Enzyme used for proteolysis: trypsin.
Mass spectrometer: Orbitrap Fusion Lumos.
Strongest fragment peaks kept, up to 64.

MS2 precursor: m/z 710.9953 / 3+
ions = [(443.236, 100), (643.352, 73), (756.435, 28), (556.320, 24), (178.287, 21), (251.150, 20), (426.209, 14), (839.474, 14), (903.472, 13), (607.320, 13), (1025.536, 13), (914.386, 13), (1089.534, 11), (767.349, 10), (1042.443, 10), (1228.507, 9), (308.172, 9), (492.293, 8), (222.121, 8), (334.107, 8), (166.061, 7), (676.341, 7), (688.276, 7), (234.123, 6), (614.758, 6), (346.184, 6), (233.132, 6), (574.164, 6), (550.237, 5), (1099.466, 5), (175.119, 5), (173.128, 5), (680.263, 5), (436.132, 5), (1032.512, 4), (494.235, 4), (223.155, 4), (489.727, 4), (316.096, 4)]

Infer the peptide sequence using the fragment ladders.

Precursor m/z 710.9953 at 3+ works out to 2129.964 Da neutral mass.

y ladder from the C-terminus, baseline water + proton = 19.018:
y1 175.119: +156.101 = R
y3 346.184: +171.065 = possibly G + N
y4 443.236: +97.052 = P
y5 556.320: +113.084 = L/I
y6 643.352: +87.032 = S
y7 756.435: +113.083 = L/I
y8 903.472: +147.037 = M(+15.99)
y9 1032.512: +129.040 = E
y10 1089.534: +57.022 = G
From: last y ion; to: whole peptide (MH+); difference: 1041.44 = an open gap

b series read N-terminus first; origin at a proton (1.007):
b2 251.150: +250.143 = possibly H + L/I
b3 308.172: +57.022 = G
b5 492.293: +184.121 = possibly A + L/I
b6 607.320: +115.027 = D
b7 767.349: +160.029 = C(+57.02)
b8 914.386: +147.037 = M(+15.99)
b9 1042.443: +128.057 = Q
b10 1099.466: +57.023 = G
b11 1228.507: +129.041 = E

That gives (250.143 Da)G(184.121 Da)DC[+57.0215]M[+15.9949]QGEM[+15.9949]LSLP(171.065 Da)R; these steps do not settle the rest. Mass does not tell L from I, so L stands for either.

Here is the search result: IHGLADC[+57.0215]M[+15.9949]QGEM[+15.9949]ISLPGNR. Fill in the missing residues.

The gap of 250.143 is IH, calculated 250.143.
The gap of 184.121 is LA, calculated 184.121.
The gap of 171.065 is GN, calculated 171.064.
Total: 2129.966 Da calculated, 2129.964 Da from the precursor.

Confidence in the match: 0.99
Annotated peaks: {"175.119": "y1", "222.121": "y4++", "223.155": "a2", "251.150": "b2", "308.172": "b3", "316.096": "internal GEM[+15.9949]-H2O", "334.107": "internal GEM[+15.9949]", "346.184": "y3", "426.209": "y4-NH3", "436.132": "internal C[+57.0215]M[+15.9949]Q", "443.236": "y4", "492.293": "b5", "550.237": "b10++", "556.320": "y5", "607.320": "b6", "614.758": "b11++", "643.352": "y6", "688.276": "b12++", "756.435": "y7", "767.349": "b7", "839.474": "y8-CH4SO", "903.472": "y8", "914.386": "b8", "1025.536": "y10-CH4SO", "1032.512": "y9", "1042.443": "b9", "1089.534": "y10", "1099.466": "b10", "1228.507": "b11"}